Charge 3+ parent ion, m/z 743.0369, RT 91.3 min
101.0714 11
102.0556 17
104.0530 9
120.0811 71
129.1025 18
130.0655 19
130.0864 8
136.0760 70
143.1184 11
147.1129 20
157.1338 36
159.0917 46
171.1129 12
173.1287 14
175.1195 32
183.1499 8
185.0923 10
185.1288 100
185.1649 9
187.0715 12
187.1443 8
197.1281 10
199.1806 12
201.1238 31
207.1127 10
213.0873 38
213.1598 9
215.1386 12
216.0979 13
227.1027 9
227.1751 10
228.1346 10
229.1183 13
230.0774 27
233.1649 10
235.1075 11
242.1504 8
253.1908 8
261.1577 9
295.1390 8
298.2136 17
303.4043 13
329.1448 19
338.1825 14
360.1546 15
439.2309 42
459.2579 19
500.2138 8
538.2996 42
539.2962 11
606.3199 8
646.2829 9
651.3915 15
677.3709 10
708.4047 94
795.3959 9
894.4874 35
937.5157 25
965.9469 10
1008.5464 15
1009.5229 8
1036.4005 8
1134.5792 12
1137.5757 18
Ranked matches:
  IAIPDFGTGAM(+15.99)ENWGLVTYR [firm, 99%]
Formula: C101H151N25O30S; Calculated monoisotopic mass: 2226.0779 Da; Matched intensity: 63%; From protein: Glutamyl aminopeptidase (Enpep, P16406)
Ion assignments: 185.1288 is b2, 708.4047 is y6, 120.0811 is imm. F, 136.0760 is imm. Y, 159.0917 is imm. W, 538.2996 is y4, 439.2309 is y3, 213.0873 is int(PD), 157.1338 is a2, 894.4874 is y7, 175.1195 is y1, 201.1238 is int(VT), 1137.5757 is y9, 298.2136 is b3, 102.0556 is imm. E, 360.1546 is int(PDF), 338.1825 is y2, 173.1287 is int(VT-CO), 216.0979 is int(GTG), 171.1129 is int(GL), 143.1184 is int(GL-CO), 185.0923 is int(PD-CO), 104.0530 is imm. M, 185.1649 is int(LV-CO), 213.1598 is int(LV)

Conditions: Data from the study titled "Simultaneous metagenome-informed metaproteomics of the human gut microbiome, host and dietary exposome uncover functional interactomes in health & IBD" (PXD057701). The study's record names Homo sapiens and Mus musculus. Digestion enzyme: trypsin. MS2 fragmentation method: HCD.